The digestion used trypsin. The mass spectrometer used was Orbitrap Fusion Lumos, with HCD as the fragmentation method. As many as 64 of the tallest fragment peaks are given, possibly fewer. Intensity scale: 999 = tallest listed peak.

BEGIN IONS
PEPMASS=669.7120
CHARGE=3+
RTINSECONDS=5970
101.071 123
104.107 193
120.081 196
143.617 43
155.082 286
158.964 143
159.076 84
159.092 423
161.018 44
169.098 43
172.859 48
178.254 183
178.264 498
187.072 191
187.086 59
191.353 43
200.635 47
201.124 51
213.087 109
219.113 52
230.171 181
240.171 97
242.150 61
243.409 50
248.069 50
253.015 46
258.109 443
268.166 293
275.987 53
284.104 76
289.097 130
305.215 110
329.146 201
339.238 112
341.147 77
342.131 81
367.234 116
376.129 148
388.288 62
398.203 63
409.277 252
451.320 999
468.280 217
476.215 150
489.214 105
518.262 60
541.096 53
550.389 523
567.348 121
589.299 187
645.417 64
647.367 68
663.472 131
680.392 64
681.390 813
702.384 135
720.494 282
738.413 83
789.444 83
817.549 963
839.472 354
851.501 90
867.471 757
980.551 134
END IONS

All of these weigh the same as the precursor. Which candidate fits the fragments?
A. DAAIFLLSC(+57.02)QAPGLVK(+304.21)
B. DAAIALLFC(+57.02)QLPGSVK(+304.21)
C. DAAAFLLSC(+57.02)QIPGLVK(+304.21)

C
The number of matched b and y ions is 9 for A, 4 for B and 12 for C.

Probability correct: 99%
Matched peaks:
101.071 immonium Q
120.081 immonium F
159.076 a2
187.072 b2
258.109 b3
268.166 int(IPG)
305.215 tag ion
329.146 b4
367.234 int(PGLV)
376.129 int(SC(+57.02)Q)
409.277 y5²⁺
451.320 y1
476.215 b5
489.214 int(LSC(+57.02)Q)
550.389 y2
589.299 b6
663.472 y3
702.384 b7
720.494 y4
817.549 y5